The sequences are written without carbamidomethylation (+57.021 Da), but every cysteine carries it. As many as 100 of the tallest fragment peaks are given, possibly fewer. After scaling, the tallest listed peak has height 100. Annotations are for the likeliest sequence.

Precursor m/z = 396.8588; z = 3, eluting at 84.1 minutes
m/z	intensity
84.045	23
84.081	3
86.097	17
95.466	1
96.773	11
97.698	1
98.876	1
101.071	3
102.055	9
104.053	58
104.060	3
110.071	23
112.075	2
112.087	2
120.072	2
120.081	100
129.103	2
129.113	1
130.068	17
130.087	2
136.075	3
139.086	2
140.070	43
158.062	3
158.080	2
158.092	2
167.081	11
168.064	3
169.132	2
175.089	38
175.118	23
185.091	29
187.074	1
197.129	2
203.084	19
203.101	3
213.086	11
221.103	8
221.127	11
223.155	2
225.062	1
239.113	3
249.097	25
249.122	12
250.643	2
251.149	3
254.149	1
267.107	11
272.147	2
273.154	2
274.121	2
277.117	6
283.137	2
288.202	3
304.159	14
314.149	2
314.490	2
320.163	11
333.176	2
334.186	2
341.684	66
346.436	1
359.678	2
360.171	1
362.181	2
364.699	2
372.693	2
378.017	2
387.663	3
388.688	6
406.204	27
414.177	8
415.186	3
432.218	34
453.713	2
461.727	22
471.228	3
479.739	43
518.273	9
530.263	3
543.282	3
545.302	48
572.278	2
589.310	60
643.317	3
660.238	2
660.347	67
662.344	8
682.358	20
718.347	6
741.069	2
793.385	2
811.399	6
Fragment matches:
mz,ion
175.118,y_1
304.159,y_2
432.218,y_3
545.302,y_4
273.154,y_4(2+)
682.358,y_5
341.684,y_5(2+)
811.399,y_6
406.204,y_6(2+)
479.739,y_7(2+)
320.163,y_7(3+)
530.263,y_8(2+)
158.092,y_1-NH3
793.385,y_6-H2O
471.228,y_7-NH3(2+)
213.086,b_2-H2O
102.055,a_1
203.101,a_2
221.127,internal-TF-CO
223.155,internal-HL-CO
239.113,internal-EH-CO
249.097,internal-EH-H2O
249.122,internal-TF
251.149,internal-HL
267.107,internal-EH
277.117,internal-FE
414.177,internal-FEH
84.045,imm(E-H2O)
86.097,imm(L/I)
101.071,imm(Q)
110.071,imm(H)
112.087,imm(R-NH3)
120.081,imm(F)
129.113,imm(R)
Putative peptide: ETFEHLQER (0.99)
Modifications: none | Monoisotopic mass: 1187.5571 Da | Precursor mass error: -2.1 ppm | Bonds covered: 8 of 8 | Neutral mass: 1187.555 Da | Specificity: one end was not made by the enzyme | Stretches of unproven order: none

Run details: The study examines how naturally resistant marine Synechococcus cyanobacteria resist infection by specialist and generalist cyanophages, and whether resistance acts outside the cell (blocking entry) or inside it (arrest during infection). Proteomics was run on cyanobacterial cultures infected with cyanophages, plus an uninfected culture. Protein cleavage by trypsin. MS/MS on Q Exactive, fragmentation by HCD.